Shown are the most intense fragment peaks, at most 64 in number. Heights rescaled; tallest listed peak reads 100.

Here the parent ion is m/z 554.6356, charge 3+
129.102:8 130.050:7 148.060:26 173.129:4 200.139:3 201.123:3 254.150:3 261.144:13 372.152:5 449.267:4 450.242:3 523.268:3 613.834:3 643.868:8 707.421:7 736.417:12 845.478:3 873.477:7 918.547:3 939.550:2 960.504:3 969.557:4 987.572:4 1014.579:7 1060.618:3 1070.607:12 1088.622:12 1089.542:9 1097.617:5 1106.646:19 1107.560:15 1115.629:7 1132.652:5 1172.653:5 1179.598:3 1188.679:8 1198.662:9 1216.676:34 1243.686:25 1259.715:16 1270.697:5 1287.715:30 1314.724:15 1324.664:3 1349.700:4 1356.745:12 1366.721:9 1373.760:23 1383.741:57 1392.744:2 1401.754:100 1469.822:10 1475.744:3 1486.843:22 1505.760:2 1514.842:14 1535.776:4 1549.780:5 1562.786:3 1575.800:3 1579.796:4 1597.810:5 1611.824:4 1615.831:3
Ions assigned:
m/z 148.060: y(1) +E
m/z 261.144: y(2) +L
m/z 987.572: b(9)
m/z 1088.622: b(10) +T
m/z 1216.676: b(11) +Q
m/z 1287.715: b(12) +A
m/z 1401.754: b(13) +N
m/z 1514.842: b(14) +L
m/z 130.050: y(1)-H2O
m/z 969.557: b(9)-H2O
m/z 1070.607: b(10)-H2O
m/z 1198.662: b(11)-H2O
m/z 1270.697: b(12)-NH3
m/z 1383.741: b(13)-H2O
m/z 1060.618: a(10)
m/z 1188.679: a(11)
m/z 1259.715: a(12)
m/z 1373.760: a(13)
m/z 1486.843: a(14)
m/z 173.129: int(LS-CO)
m/z 200.139: int(AK)
m/z 201.123: int(LS)
Possible identities:
#1 RAKRTLSSSTQANLE: 90%
Calculated monoisotopic mass: 1660.8856 Da; Share of listed intensity explained: 61%; Backbone bonds with an ion: 6 of 14; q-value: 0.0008; Stretches of unproven order: R1-S9

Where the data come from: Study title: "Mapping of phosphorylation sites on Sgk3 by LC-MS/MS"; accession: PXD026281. Sample: Homo sapiens. Conditions of this sample: strain: HEK 293T cells (expression host); material: purified recombinant Sgk3 protein; extract: GluC digest. Proteins were subjected to digestion with Glu-C. Spectra were acquired on Q Exactive. Multiply charged fragments may be listed at their singly charged m/z, since the data were charge-deconvoluted.